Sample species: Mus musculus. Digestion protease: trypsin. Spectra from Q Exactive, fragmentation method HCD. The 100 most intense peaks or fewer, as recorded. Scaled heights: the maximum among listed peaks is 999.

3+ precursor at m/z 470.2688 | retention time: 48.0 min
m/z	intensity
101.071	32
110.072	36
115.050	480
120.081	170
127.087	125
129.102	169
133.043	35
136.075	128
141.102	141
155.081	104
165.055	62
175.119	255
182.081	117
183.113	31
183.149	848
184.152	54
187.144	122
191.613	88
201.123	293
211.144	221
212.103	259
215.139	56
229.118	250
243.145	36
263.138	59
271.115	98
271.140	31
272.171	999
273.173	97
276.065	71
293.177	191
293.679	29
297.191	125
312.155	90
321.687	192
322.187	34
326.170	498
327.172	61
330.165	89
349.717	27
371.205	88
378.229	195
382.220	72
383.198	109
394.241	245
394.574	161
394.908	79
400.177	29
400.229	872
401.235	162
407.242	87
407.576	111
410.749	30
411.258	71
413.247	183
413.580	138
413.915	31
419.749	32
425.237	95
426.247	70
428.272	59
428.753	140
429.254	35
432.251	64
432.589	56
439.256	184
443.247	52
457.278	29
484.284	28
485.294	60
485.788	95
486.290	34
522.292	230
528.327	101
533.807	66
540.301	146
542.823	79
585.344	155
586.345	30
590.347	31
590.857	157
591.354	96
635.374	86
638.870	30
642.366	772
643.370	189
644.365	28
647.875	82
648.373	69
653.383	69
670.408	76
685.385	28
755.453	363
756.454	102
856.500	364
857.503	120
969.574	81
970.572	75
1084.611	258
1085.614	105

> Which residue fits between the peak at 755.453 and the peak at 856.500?
The match is threonine (T): gap 101.047, residue mass 101.048.

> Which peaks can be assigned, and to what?
101.071 [imm(Q)], 115.050 [b2], 127.087 [int. GP-CO], 155.081 [int. GP], 175.119 [y1], 183.149 [int. PI-CO], 184.152 [int. PI-CO isotope], 187.144 [int. LT-CO], 201.123 [int. ID-CO], 211.144 [int. PI], 212.103 [b3], 215.139 [int. LT], 229.118 [int. ID], 272.171 [y2], 273.173 [y2 isotope], 312.155 [int. DLT-H2O], 321.687 [y4++], 322.187 [y4++ isotope], 326.170 [int. PID], 327.172 [int. PID isotope], 330.165 [int. DLT], 371.205 [int. K[+114.0429]Q], 378.229 [y5++], 382.220 [y3-H2O], 400.229 [y3], 401.235 [y3 isotope], 419.749 [y6-H2O++], 428.753 [y6++], 429.254 [y6++ isotope], 432.251 [y10+++], 432.589 [y10+++ isotope], 439.256 [int. PIDL], 443.247 [int. IDLT], 457.278 [int. TLK[+114.0429]], 484.284 [int. LK[+114.0429]Q], 485.294 [y7++], 533.807 [y8-H2O++], 540.301 [int. PIDLT], 590.347 [y9-H2O++], 638.870 [y10-H2O++], 642.366 [y4], 643.370 [y4 isotope], 647.875 [y10++], 648.373 [y10++ isotope], 653.383 [int. PIDLTL], 755.453 [y5], 756.454 [y5 isotope], 856.500 [y6], 857.503 [y6 isotope], 969.574 [y7], 970.572 [y7 isotope], 1084.611 [y8], 1085.614 [y8 isotope]

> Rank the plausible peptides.
GGPIDLTLK[+114.0429]QPR (confidence 99%)